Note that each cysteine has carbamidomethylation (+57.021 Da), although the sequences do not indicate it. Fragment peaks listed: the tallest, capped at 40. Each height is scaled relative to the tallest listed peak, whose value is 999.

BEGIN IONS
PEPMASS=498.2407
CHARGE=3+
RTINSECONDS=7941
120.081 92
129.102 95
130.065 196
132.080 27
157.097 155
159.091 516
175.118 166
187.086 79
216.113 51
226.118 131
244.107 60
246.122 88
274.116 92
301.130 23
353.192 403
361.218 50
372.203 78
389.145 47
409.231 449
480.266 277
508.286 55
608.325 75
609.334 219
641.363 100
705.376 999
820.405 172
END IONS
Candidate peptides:
#1 VGGWSWDPQAPHR	confident
Cleavages seen: 7 of 12; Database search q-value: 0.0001; Taxon: Pseudomonas putida
Ions assigned:
y1: 175.118
y3: 409.231
y4: 480.266
y5: 608.325
y6: 705.376
y6++: 353.192
y7: 820.405
b2: 157.097
a2: 129.102
internal GW-CO: 216.113
internal PQ: 226.118
internal GW: 244.107
internal WS-CO: 246.122
internal WS: 274.116
internal GGW: 301.130
internal SWD: 389.145
imm. W: 159.091

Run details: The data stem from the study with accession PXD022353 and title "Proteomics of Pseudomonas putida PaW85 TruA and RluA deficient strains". The sample was taken from Pseudomonas putida KT2440. The sample: strain: PaW85 (KT2440 isogenic); material: whole cells; genotype: truA deletion; medium: M9 glucose + casamino acids; time: mid-log phase. Digest: trypsin. The mass spectrometer was LTQ Orbitrap XL.